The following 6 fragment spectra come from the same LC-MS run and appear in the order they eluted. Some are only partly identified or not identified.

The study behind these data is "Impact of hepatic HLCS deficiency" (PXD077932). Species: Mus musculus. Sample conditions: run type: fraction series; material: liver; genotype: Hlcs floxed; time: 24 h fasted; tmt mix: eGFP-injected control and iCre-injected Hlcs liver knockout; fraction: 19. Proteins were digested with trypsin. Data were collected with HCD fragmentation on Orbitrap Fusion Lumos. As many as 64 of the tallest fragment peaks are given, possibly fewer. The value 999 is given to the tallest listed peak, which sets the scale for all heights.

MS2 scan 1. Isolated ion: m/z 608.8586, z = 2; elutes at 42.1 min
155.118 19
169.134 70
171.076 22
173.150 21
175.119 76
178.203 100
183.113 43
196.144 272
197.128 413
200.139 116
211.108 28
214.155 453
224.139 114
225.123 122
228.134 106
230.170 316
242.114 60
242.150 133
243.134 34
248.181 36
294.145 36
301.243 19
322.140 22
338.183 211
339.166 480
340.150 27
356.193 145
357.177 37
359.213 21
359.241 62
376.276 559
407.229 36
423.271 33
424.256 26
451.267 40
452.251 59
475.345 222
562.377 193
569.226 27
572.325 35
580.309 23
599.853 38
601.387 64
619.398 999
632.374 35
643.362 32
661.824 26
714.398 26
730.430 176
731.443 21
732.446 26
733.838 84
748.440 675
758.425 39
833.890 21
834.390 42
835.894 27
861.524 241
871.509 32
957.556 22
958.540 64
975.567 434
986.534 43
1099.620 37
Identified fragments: 376.276: y1 +K[TMT6plex], 475.345: y2 +V, 562.377: y3 +S, 619.398: y4 +G, 748.440: y5 +E, 861.524: y6 +L, 975.567: y7 +N, 242.150: b2 +QI, 356.193: b3 +N, 601.387: y4-H2O, 730.430: y5-H2O, 957.556: y7-H2O, 958.540: y7-NH3, 224.139: b2-H2O, 225.123: b2-NH3, 338.183: b3-H2O, 339.166: b3-NH3, 451.267: b4-H2O, 452.251: b4-NH3, 580.309: b5-H2O, 214.155: a2, 599.853: precursor-H2O(2+), 200.139: internal-IN-CO, 228.134: internal-IN, 243.134: internal-LE, 357.177: internal-NLE, 230.170: cleaved tag
Top candidate: QINLEGSVK[TMT6plex]
Est. probability: 99%
Could also be: nothing close
Chemical formula: C50[13C]4H94N13[15N]O17

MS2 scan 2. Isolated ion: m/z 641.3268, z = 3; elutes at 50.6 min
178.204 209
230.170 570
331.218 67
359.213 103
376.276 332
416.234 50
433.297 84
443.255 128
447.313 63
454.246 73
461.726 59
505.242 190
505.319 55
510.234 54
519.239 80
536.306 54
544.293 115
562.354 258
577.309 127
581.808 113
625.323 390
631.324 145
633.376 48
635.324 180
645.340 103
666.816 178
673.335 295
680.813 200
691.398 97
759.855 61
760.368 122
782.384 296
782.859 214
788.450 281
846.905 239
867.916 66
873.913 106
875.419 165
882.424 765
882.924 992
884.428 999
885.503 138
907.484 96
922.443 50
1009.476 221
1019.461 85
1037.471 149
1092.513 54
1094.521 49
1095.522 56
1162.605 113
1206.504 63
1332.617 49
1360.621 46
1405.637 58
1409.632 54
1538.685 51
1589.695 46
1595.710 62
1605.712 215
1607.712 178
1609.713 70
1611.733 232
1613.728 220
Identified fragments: none made
Top candidate: unassigned

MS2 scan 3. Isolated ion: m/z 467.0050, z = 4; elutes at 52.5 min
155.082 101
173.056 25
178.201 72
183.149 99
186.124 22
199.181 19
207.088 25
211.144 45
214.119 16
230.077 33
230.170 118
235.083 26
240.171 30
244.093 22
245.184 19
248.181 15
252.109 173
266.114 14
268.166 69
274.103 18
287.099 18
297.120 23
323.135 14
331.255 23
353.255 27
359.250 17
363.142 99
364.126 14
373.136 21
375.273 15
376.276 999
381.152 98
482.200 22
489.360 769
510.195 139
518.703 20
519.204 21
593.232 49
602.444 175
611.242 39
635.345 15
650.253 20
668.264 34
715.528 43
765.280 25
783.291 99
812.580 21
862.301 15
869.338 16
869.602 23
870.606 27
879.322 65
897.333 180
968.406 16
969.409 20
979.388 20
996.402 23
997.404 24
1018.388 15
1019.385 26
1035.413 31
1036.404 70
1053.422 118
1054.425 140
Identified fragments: 376.276: y1 +K[TMT6plex], 489.360: y2 +I, 245.184: y2(2+), 602.444: y3 +I, 715.528: y4 +L, 812.580: y5 +P, 869.602: y6 +G, 252.109: b2 +HN, 381.152: b3 +E, 510.195: b4 +E, 611.242: b5 +T, 668.264: b6 +G, 783.291: b7 +D, 897.333: b8 +N, 996.402: b9 +V, 1053.422: b10 +G, 359.250: y1-NH3, 235.083: b2-NH3, 363.142: b3-H2O, 364.126: b3-NH3, 593.232: b5-H2O, 297.120: b5-H2O(2+), 650.253: b6-H2O, 765.280: b7-H2O, 879.322: b8-H2O, 1035.413: b10-H2O, 1036.404: b10-NH3, 518.703: b10-NH3(2+), 482.200: a4, 869.338: a8, 968.406: a9, 155.082: internal-GP, 173.056: internal-GD, 183.149: internal-PL-CO, 186.124: internal-NV-CO, 211.144: internal-PL, 214.119: internal-NV, 230.077: internal-DN, 244.093: internal-NE, 268.166: internal-GPL, 274.103: internal-TGD, 287.099: internal-GDN, 373.136: internal-NEE, 230.170: cleaved tag, 519.204: b10-NH3(2+) iso1, 997.404: b9 iso1, 1054.425: b10 iso1
Top candidate: HNEETGDNVGPLIIK[TMT6plex]
Est. probability: 99%
Could also be: nothing close
Chemical formula: C78[13C]4H134N21[15N]O27

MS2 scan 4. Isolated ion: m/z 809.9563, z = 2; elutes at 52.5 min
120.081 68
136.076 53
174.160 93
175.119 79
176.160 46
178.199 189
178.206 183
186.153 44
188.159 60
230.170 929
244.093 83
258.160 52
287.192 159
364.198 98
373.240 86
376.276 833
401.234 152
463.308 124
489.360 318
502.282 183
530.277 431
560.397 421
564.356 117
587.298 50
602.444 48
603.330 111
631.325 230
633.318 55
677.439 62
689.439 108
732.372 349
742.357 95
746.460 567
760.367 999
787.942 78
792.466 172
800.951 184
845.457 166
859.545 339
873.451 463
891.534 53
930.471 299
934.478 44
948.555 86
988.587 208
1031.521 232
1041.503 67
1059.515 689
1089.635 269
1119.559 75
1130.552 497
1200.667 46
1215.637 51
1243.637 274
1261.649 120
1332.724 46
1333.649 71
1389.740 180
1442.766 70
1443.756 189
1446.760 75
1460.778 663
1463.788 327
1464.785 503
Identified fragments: 376.276: y1 +K[TMT6plex], 489.360: y2 +L, 560.397: y3 +A, 689.439: y4 +E, 746.460: y5 +G, 859.545: y6 +I, 988.587: y7 +E, 1089.635: y8 +T, 1332.724: y10 +NE, 287.192: b1 +[TMT6plex]-G, 401.234: b2 +N, 530.277: b3 +E, 631.325: b4 +T, 760.367: b5 +E, 873.451: b6 +I, 930.471: b7 +G, 1059.515: b8 +E, 1130.552: b9 +A, 1243.637: b10 +L, 1200.667: y9-H2O, 742.357: b5-H2O, 1041.503: b8-H2O, 373.240: a2, 502.282: a3, 603.330: a4, 732.372: a5, 845.457: a6, 1031.521: a8, 1215.637: a10, 800.951: precursor-H2O(2+), 244.093: internal-NE, 230.170: cleaved tag
Top candidate: [TMT6plex]-GNETEIGEALK[TMT6plex]
Est. probability: 99%
Could also be: nothing close
Chemical formula: C64[13C]8H121N15[15N]2O24

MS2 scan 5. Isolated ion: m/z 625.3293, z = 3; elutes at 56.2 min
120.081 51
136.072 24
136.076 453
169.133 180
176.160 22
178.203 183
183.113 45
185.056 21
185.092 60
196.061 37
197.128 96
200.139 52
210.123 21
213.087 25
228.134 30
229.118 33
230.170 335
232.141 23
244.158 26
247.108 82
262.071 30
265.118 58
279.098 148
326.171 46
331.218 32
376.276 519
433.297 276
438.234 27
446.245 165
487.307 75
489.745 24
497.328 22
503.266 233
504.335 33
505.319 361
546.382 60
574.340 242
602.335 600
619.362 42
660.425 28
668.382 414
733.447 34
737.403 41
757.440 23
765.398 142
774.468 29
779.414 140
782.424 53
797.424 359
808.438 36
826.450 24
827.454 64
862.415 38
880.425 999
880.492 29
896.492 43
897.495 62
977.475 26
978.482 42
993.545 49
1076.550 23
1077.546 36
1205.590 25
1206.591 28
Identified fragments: 376.276: y1 +K[TMT6plex], 505.319: y2 +E, 668.382: y3 +Y, 797.424: y4 +E, 896.492: y5 +V, 993.545: y6 +P, 331.218: b1 +[TMT6plex]-T, 446.245: b2 +D, 503.266: b3 +G, 602.335: b4 +V, 765.398: b5 +Y, 880.425: b6 +D, 977.475: b7 +P, 1076.550: b8 +V, 1205.590: b9 +E, 487.307: y2-H2O, 244.158: y2-H2O(2+), 779.414: y4-H2O, 862.415: b6-H2O, 574.340: a4, 737.403: a5, 169.133: internal-PV-CO, 185.092: internal-DP-CO, 197.128: internal-PV, 213.087: internal-DP, 229.118: internal-VE, 279.098: internal-YD, 326.171: internal-PVE, 136.076: Imm-Y, 230.170: cleaved tag, 897.495: y5 iso1, 978.482: b7 iso1, 1077.546: b8 iso1, 1206.591: b9 iso1
Top candidate: [TMT6plex]-TDGVYDPVEYEK[TMT6plex] isolated at M+1
Est. probability: 99%
Could also be: nothing close
Chemical formula: C79[13C]8H131N15[15N]2O28

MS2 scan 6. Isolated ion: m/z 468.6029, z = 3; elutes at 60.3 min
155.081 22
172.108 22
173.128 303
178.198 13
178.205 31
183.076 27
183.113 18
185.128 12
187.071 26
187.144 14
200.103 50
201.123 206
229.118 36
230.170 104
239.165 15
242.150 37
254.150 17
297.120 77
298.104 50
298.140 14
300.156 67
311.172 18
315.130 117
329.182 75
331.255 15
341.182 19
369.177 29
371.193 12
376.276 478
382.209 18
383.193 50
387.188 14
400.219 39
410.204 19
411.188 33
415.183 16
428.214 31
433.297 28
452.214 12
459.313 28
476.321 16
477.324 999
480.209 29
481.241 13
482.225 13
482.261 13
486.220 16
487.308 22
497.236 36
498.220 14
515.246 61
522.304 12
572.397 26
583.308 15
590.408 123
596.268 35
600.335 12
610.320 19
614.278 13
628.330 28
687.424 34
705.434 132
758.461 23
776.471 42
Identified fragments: 376.276: y1 +K[TMT6plex], 477.324: y2 +T, 239.165: y2(2+), 590.408: y3 +I, 705.434: y4 +D, 776.471: y5 +A, 201.123: b2 +SL, 329.182: b3 +Q, 400.219: b4 +A, 515.246: b5 +D, 628.330: b6 +L, 459.313: y2-H2O, 572.397: y3-H2O, 687.424: y4-H2O, 758.461: y5-H2O, 183.113: b2-H2O, 311.172: b3-H2O, 382.209: b4-H2O, 383.193: b4-NH3, 497.236: b5-H2O, 498.220: b5-NH3, 610.320: b6-H2O, 173.128: a2, 600.335: a6, 172.108: internal-QA-CO, 185.128: internal-LA, 187.071: internal-AD, 200.103: internal-QA, 229.118: internal-DL, 242.150: internal-LQ, 300.156: internal-ADL, 315.130: internal-QAD, 371.193: internal-ADLA, 415.183: internal-DLAD, 428.214: internal-LQAD, 230.170: cleaved tag
Top candidate: SLQADLADITK[TMT6plex]
Est. probability: 99%
Could also be: nothing close
Chemical formula: C58[13C]4H107N14[15N]O21